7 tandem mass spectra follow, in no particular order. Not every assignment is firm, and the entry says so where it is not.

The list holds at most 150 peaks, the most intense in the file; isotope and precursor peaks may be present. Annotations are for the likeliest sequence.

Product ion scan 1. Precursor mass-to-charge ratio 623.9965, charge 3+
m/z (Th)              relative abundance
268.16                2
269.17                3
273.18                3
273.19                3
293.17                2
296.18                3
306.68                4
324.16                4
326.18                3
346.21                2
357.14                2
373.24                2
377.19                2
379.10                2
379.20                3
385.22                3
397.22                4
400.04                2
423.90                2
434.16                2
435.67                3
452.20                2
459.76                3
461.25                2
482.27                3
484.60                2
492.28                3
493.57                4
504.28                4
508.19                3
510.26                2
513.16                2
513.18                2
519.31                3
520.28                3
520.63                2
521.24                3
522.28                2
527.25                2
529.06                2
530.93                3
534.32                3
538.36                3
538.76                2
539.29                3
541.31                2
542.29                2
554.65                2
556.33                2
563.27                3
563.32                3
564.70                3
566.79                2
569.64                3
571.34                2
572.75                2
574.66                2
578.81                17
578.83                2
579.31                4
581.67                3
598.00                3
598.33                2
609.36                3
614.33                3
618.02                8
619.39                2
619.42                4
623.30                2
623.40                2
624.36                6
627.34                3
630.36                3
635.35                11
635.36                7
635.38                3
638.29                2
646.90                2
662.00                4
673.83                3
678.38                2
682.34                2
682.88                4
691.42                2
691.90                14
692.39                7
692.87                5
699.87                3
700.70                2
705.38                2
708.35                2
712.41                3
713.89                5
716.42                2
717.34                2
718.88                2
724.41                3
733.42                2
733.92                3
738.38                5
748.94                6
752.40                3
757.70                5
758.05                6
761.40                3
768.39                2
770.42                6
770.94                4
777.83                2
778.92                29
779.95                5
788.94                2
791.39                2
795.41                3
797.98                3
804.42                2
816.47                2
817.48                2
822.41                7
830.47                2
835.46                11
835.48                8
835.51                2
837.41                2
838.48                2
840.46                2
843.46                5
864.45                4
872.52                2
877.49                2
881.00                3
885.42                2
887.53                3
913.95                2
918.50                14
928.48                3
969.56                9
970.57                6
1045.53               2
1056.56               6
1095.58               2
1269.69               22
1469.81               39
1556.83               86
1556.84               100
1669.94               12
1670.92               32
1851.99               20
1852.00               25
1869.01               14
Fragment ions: 630.36 [y5+], 918.50 [y7+], 578.81 [y9++], 1269.69 [y10+], 635.35 [y10++], 691.90 [y11++], 1469.81 [y12+], 1556.83 [y13+], 778.92 [y13++], 1669.94 [y14+], 835.46 [y14++], 306.68 [y5-H2O++], 682.88 [y11-H2O++], 770.42 [y13-NH3++], 579.31 [y9++ iso1], 692.39 [y11++ iso1]
Assignment: EAISSIITHC(cam)KETKPR
Probability: 0.90
Also possible: none found
PTMs: carbamidomethylation on C10
Taxon: Arabidopsis thaliana
Precursor neutral mass: 1868.968 Da

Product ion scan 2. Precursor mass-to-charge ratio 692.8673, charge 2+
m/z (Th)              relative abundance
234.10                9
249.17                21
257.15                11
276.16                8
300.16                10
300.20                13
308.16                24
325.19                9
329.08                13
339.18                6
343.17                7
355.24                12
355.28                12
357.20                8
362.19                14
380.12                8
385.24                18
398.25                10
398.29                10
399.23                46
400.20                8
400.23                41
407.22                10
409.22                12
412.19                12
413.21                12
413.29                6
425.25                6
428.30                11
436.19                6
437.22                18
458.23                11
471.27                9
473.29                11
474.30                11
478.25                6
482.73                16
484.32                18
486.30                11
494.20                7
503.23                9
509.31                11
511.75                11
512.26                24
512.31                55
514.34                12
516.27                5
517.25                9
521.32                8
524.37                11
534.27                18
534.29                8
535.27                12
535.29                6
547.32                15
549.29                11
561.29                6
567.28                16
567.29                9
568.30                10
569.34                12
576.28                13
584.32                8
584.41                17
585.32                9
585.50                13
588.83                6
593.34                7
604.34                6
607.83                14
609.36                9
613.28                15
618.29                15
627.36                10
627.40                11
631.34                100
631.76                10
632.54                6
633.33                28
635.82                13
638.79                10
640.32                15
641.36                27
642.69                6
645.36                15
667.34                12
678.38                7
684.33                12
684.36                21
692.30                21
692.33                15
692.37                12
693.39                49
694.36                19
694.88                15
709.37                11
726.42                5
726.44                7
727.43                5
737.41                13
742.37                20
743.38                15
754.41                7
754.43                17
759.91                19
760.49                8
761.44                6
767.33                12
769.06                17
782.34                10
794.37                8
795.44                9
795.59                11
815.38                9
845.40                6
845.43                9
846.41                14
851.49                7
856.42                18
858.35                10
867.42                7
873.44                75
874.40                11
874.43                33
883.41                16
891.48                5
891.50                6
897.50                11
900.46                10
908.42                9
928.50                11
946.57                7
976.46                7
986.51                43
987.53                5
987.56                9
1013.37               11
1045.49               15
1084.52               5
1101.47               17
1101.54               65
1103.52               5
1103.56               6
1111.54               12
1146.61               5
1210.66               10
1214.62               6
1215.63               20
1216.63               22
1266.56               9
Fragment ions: 534.27 [y4+], 631.34 [y5+], 873.44 [y7+], 437.22 [y7++], 986.51 [y8+], 1101.54 [y9+], 1214.62 [y10+], 607.83 [y10++], 399.23 [b4+], 512.31 [b5+], 754.41 [b7+], 517.25 [y4-NH3+], 742.37 [y6-NH3+], 1084.52 [y9-NH3+], 484.32 [a5+], 726.42 [a7+], 684.36 [precursor-NH3++], 325.19 [internal-PQV]
Assignment: AVIDINQPQVC(cam)K
Probability: 0.90
Also possible: none found
PTMs: carbamidomethylation on C11
Precursor neutral mass: 1383.720 Da

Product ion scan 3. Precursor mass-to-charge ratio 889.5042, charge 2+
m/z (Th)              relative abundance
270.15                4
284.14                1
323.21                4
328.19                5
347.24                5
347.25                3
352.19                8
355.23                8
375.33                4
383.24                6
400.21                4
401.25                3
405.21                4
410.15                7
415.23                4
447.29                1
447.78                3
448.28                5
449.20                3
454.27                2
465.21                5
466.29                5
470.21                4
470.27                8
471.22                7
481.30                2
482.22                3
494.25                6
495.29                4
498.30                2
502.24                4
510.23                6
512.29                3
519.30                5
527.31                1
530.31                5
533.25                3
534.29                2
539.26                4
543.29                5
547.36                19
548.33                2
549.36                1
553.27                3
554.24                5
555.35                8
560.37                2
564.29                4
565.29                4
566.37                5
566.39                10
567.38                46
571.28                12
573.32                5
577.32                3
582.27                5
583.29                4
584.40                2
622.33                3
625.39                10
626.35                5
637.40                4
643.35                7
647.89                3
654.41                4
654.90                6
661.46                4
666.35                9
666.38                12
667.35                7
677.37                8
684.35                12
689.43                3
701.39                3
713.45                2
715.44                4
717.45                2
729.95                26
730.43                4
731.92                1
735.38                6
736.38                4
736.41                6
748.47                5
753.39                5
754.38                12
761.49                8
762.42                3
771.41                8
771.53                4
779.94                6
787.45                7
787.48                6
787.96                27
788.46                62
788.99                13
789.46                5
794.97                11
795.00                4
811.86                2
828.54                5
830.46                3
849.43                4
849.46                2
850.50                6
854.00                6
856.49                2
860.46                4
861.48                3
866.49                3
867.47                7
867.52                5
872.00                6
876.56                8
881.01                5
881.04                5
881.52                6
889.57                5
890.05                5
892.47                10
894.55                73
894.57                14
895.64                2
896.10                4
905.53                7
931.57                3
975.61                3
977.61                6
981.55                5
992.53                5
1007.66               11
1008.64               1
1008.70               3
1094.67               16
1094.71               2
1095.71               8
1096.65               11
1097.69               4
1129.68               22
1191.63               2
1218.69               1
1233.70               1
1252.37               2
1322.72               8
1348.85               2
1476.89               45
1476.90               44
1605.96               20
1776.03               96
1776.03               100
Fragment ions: 347.24 [y3+], 448.28 [y4+], 894.55 [y8+], 447.78 [y8++], 1094.67 [y10+], 654.90 [y12++], 1476.89 [y14+], 1605.96 [y15+], 854.00 [y16++], 571.28 [b6+], 684.35 [b7+], 981.55 [b10+], 530.31 [y5-NH3+], 876.56 [y8-H2O+], 729.95 [y14-H2O++], 730.43 [y14-NH3++], 794.97 [y15-NH3++], 553.27 [b6-H2O+], 666.35 [b7-H2O+], 753.39 [b8-H2O+], 881.01 [precursor-NH3++], 270.15 [internal-PAT], 470.27 [internal-PATLS], 881.52 [precursor-NH3++ iso1]
Assignment: ATEPATLSIPHLVTSLK
Probability: 0.99
Also possible: none found
PTMs: none
Precursor neutral mass: 1776.994 Da

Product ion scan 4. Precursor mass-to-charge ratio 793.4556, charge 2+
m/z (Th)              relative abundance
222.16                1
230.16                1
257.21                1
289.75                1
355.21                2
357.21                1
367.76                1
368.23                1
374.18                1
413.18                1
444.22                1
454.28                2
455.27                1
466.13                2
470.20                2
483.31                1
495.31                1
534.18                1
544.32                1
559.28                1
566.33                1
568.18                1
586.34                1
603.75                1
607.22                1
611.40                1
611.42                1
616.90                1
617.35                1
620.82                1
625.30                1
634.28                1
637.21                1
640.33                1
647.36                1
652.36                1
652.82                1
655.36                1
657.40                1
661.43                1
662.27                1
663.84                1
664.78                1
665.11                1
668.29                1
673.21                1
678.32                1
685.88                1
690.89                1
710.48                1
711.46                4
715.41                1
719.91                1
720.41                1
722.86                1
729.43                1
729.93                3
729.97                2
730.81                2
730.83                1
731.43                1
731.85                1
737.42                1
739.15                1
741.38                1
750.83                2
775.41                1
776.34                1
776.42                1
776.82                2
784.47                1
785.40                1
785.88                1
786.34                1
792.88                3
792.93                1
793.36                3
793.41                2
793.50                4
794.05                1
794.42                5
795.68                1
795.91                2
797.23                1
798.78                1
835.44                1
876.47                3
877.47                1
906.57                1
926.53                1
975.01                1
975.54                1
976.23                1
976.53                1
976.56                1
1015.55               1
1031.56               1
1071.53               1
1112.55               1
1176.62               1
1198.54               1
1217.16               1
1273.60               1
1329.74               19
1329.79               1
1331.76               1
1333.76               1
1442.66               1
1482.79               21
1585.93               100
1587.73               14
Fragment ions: 775.41 [y6+], 876.47 [y7+], 975.54 [y8+], 1329.74 [y11+], 784.47 [precursor-H2O++], 976.53 [y8+ iso1]
Assignment: KKPEKVTNPLFER
Probability: 0.55
Also possible: none found
Precursor neutral mass: 1584.897 Da

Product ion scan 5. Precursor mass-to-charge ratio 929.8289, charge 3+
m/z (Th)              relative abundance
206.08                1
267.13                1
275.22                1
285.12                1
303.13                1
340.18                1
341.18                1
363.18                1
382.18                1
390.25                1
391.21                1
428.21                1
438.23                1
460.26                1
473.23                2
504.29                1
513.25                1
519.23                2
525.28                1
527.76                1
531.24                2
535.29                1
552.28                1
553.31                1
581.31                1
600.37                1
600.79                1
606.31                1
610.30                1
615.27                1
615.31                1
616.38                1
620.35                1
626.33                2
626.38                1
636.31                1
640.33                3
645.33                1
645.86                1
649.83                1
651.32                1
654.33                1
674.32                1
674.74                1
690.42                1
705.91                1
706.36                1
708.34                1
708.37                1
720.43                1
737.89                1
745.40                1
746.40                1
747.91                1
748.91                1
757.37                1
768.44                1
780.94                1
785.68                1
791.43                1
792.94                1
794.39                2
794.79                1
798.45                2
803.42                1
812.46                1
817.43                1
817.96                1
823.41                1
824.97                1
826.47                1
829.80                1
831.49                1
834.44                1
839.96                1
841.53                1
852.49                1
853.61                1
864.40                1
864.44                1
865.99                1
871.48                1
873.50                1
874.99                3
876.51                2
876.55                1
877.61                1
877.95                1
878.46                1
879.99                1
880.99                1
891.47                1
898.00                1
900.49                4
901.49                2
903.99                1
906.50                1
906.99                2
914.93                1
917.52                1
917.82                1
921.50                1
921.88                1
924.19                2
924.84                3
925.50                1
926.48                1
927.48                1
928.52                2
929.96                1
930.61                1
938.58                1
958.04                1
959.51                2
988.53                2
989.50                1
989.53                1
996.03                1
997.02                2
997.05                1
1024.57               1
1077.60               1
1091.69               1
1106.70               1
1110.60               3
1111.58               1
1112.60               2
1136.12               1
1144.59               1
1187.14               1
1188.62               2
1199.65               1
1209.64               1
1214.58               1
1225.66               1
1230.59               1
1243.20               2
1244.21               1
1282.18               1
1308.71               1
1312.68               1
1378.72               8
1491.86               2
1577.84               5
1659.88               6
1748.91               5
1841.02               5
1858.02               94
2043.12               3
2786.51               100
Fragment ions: 626.38 [y6+], 926.48 [y9+], 1110.60 [y11+], 900.49 [y18++], 2043.12 [y20+], 1243.20 [y24++], 303.13 [b3+], 531.24 [b5+], 1378.72 [b13+], 746.40 [b14++], 1748.91 [b17+], 996.03 [b19++], 1199.65 [b23++], 640.33 [y13-NH3++], 285.12 [b3-H2O+], 626.33 [b6-H2O+], 737.89 [b14-NH3++], 1659.88 [b16-H2O+], 1312.68 [b26-NH3++], 927.48 [y9+ iso1]
Assignment: NSTIDLTKDPGHVLSVAIEGNHVGSVK
Probability: 0.90
Also possible: none found
PTMs: none
Taxon: Arabidopsis thaliana
Precursor neutral mass: 2786.465 Da

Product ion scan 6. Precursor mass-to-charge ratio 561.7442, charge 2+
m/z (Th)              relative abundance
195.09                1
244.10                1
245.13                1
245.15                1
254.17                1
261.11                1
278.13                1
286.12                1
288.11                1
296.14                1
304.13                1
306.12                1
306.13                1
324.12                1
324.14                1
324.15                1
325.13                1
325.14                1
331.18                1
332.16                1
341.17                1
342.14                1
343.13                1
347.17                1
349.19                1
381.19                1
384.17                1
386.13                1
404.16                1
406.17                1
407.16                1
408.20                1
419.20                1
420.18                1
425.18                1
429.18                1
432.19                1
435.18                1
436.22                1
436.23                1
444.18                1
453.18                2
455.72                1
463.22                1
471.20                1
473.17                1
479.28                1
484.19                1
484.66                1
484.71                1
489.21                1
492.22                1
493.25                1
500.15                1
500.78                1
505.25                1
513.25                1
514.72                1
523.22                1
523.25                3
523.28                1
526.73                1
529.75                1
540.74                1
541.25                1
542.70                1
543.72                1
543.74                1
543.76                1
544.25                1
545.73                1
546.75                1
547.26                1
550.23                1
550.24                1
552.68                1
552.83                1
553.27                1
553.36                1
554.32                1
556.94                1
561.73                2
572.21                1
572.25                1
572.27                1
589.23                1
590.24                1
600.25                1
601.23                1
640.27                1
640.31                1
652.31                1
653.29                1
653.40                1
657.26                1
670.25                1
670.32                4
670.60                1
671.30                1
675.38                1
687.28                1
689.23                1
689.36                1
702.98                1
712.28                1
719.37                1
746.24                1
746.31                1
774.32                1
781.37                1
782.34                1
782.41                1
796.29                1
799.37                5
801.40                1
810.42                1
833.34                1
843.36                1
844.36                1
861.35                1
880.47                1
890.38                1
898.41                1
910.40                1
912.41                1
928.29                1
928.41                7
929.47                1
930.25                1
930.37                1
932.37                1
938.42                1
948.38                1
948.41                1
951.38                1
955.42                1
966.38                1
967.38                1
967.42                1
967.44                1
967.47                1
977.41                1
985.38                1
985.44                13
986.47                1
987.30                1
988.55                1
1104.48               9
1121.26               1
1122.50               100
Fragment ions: 349.19 [y3+], 436.22 [y4+], 523.25 [y5+], 670.32 [y6+], 799.37 [y7+], 928.41 [y8+], 985.44 [y9+], 195.09 [b2+], 453.18 [b4+], 600.25 [b5+], 687.28 [b6+], 774.32 [b7+], 861.35 [b8+], 948.38 [b9+], 331.18 [y3-H2O+], 332.16 [y3-NH3+], 419.20 [y4-NH3+], 652.31 [y6-H2O+], 653.29 [y6-NH3+], 782.34 [y7-NH3+], 910.40 [y8-H2O+], 967.42 [y9-H2O+], 484.71 [y9-NH3++], 930.37 [b9-H2O+], 296.14 [a3+], 425.18 [a4+], 572.25 [a5+], 1122.50 [precursor+], 406.17 [internal-EEF]
Assignment: HGEEFSSSSR
Probability: 0.99
Also possible: none found
PTMs: none
Precursor neutral mass: 1121.474 Da

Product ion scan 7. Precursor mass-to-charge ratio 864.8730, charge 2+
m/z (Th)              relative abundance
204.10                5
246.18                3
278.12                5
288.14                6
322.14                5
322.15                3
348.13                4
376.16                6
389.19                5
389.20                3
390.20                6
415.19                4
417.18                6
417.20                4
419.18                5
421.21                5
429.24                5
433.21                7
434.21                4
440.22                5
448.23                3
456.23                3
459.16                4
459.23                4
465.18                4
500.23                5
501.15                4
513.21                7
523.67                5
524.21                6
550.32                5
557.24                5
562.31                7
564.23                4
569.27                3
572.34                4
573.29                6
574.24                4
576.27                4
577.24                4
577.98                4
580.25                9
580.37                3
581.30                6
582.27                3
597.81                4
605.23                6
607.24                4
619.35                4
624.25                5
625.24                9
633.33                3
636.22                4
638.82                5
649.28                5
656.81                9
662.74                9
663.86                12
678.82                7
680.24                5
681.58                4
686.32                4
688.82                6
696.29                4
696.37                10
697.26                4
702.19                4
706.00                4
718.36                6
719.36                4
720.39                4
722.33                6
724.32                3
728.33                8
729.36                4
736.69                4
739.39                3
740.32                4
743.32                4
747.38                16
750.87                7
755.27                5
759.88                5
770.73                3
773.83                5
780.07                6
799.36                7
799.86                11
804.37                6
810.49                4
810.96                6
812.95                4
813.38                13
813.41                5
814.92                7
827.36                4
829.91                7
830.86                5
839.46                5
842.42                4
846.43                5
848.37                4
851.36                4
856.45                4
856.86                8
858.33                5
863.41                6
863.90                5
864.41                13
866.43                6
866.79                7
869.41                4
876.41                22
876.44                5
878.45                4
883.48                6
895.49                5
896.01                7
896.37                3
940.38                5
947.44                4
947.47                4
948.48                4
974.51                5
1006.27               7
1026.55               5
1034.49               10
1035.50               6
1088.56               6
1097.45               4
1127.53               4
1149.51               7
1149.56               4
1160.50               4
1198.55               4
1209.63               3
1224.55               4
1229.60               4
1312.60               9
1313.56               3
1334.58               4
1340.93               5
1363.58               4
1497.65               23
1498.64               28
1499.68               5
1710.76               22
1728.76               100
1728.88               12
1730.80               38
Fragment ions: 433.21 [y3+], 633.33 [y5+], 747.38 [y6+], 876.41 [y7+], 947.44 [y8+], 1034.49 [y9+], 1149.51 [y10+], 1312.60 [y11+], 656.81 [y11++], 1498.64 [y13+], 799.36 [y14++], 288.14 [b3+], 417.18 [b4+], 580.25 [b5+], 415.19 [y3-H2O+], 729.36 [y6-H2O+], 389.19 [a4+], 1728.76 [precursor+], 799.86 [y14++ iso1], 1035.50 [y9+ iso1]
Assignment: MVGEYDSAENSLEER
Probability: 0.90
Also possible: none found
PTMs: none
Precursor neutral mass: 1727.731 Da

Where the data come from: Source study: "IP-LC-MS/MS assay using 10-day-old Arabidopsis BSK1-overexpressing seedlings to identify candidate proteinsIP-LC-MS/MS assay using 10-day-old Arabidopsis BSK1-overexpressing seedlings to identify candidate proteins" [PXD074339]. In terms of species, the sample is from Arabidopsis thaliana. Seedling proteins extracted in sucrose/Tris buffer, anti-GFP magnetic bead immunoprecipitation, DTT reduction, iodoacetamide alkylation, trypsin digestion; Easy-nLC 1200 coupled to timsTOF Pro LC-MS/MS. Experimental condition: material: seedlings; time: 10 days; extract: anti-GFP immunoprecipitation. The proteins underwent trypsin digestion. Mass spectrometer timsTOF Pro, fragmentation CID.